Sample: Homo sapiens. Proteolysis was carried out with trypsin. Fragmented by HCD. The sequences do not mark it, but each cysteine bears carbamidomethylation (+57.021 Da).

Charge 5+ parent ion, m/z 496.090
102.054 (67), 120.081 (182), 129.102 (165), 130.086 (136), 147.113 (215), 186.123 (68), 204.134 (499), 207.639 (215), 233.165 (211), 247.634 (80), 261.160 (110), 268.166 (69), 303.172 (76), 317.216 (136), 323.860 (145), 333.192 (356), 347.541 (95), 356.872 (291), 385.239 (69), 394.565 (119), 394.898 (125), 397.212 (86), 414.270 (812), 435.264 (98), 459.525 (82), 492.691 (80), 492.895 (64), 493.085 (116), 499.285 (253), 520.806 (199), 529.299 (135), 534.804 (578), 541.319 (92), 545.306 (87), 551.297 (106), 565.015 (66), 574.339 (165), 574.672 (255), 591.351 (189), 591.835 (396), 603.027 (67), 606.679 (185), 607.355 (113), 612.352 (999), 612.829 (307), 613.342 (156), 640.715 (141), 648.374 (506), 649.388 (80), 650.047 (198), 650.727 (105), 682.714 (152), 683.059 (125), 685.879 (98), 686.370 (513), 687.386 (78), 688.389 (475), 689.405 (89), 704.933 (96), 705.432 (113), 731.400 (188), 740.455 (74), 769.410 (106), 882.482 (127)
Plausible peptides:
1) TRRRDLAQALINRGVNLDPLGK (0.99)
Modified residues: none | Theoretical neutral mass: 2475.4146 Da | Bonds covered: 12 of 21 | Order not shown by the fragments: T1-Q8, N12-G14
Assignments: 129.102 [y_1-H2O], 130.086 [y_1-NH3], 147.113 [y_1], 186.123 [y_2-H2O], 204.134 [y_2], 207.639 [y_4²⁺], 268.166 [internal PLG], 317.216 [y_3], 333.192 [b_8³⁺], 356.872 [b_9³⁺], 394.565 [b_10³⁺], 394.898 [b_10³⁺ iso1], 414.270 [y_4], 499.285 [b_8²⁺], 529.299 [y_5], 534.804 [b_9²⁺], 541.319 [b_14³⁺], 574.339 [b_15³⁺], 574.672 [b_15³⁺ iso1], 591.351 [b_10²⁺], 591.835 [y_11²⁺], 612.352 [b_16³⁺], 648.374 [y_12²⁺], 650.047 [b_17³⁺], 688.389 [b_18³⁺]